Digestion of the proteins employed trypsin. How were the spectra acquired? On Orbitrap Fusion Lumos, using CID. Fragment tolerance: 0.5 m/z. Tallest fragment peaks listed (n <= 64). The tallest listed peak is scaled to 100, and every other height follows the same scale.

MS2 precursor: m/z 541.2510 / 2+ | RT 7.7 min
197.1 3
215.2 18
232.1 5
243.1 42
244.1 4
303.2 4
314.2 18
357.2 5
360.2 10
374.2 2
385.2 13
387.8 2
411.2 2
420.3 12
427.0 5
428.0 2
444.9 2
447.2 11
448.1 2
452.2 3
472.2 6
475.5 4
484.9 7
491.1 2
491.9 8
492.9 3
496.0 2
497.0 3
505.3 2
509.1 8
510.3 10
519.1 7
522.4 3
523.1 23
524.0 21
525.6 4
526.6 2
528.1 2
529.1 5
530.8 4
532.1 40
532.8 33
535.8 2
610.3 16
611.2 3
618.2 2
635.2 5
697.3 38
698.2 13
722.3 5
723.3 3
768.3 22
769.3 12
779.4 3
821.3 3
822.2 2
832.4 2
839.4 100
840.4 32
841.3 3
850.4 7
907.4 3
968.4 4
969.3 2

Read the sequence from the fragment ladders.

Precursor record: m/z 541.2510 | charge 2+ | neutral mass 1080.487 Da.

The y-ion series, read from the C-terminus, with a start of 19.018 (water plus a proton):
y2 232.1: +213.1 = a gap (could be G + R, or N + V, in either order)
y3 303.2: +71.1 = A
y4 360.2: +57.0 = G
y5 447.2: +87.0 = S
y ion 839.4: +392.2 = residues left unassigned
y ion 968.4: +129.0 = E
Between the last y ion and the whole peptide (MH+): 113.1 = L/I

b series, read from the N-terminus, beginning at a proton (1.007):
b2 243.1: +242.1 = a gap (could be E + L/I, or K/Q + N, in either order)
b ion 635.2: +392.1 = residues left unassigned
b ion 722.3: +87.1 = S
b ion 779.4: +57.1 = G
b ion 850.4: +71.0 = A
b ion 907.4: +57.0 = G
Taking water and the last b ion from MH+ leaves 156.1 = R

Partial sequence: LE<392.1>SGAGR. L stands for leucine or isoleucine, which have the same mass.

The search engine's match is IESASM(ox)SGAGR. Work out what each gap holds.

392.1 Da is SASM(ox), whose residues add up to 392.137.
The peptide's calculated mass is 1080.487 Da.

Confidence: 85%
Other possibilities: IEASSM(ox)SGAGR, probability 15%
Ions assigned under the best match:
- a2, 215.2
- y2, 232.1
- b2, 243.1
- y3, 303.2
- y4, 360.2
- y9++, 420.3
- y5, 447.2
- y5 M+1, 448.1
- prec-H2O++, 532.1
- b6, 635.2
- b7, 722.3
- b8, 779.4
- y9-H2O, 821.3
- y9-H2O M+1, 822.2
- b9-H2O, 832.4
- y9, 839.4
- y9 M+1, 840.4
- b9, 850.4
- b10, 907.4
- y10, 968.4
- y10 M+1, 969.3